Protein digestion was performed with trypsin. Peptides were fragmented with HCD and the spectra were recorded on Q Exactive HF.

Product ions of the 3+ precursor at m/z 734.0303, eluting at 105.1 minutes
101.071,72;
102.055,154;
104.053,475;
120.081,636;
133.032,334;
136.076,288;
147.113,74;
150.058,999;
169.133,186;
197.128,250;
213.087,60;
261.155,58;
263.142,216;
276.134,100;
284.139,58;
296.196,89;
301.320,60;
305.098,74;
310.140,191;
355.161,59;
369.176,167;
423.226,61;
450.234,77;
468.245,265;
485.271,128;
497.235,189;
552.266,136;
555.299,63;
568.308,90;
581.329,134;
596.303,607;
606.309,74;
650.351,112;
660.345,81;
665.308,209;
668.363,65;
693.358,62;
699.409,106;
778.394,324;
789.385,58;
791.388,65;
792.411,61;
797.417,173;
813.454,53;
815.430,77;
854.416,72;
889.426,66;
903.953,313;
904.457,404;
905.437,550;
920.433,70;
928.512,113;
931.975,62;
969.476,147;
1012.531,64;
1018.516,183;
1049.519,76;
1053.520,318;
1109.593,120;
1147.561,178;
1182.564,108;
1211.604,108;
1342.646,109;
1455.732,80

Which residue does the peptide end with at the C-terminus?
Methionine (M).

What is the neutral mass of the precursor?
M = (m/z − 1.00728) × 3 = 2199.069 Da.

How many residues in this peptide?
Residue count: 19.

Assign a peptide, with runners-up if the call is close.
VPVGDQPPDIEFQIRDMLM
Estimated confidence: confident, 98%

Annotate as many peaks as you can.
101.071 [immonium Q]; 102.055 [immonium E]; 104.053 [immonium M]; 120.081 [immonium F]; 150.058 [y1]; 169.133 [a2]; 197.128 [b2]; 213.087 [internal-PD]; 263.142 [y2]; 276.134 [internal-FQ]; 296.196 [b3]; 310.140 [internal-PPD]; 369.176 [internal-PVGD]; 423.226 [internal-PPDI]; 450.234 [b5-18]; 468.245 [b5]; 497.235 [internal-PVGDQ]; 552.266 [internal-PPDIE]; 568.308 [a6]; 596.303 [b6]; 665.308 [y5]; 693.358 [b7]; 778.394 [y6]; 889.426 [y7-17]; 903.953 [b16^2]; 904.457 [b16^2+i]; 905.437 [b9]; 969.476 [b17^2]; 1018.516 [b10]; 1053.520 [y8]; 1147.561 [b11]; 1182.564 [y9]

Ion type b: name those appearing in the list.
b2, b3, b5, b6, b7, b9, b10, b11, b16 and b17.

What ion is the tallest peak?
That's y1 at m/z 150.058, in other words the last residue (M), charge 1+.